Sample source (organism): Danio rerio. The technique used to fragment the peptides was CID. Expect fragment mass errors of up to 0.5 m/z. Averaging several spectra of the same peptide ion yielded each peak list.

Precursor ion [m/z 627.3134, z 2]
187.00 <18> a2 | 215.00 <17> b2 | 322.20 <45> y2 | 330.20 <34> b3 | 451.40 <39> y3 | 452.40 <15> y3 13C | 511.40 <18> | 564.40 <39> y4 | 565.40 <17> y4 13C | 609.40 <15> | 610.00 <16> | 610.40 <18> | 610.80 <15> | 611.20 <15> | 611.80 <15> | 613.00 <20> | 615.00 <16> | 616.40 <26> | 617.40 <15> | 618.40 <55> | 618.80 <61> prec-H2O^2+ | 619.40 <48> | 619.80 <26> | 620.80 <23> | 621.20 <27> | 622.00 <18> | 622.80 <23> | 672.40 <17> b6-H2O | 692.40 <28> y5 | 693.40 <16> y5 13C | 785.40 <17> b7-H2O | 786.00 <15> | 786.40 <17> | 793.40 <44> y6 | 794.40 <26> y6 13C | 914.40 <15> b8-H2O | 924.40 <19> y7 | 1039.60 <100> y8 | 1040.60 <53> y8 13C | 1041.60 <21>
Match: TLDMTQIEFR
Match confidence: 99%
Formula: C54H88N14O18S | Calculated mass: 1252.6122 Da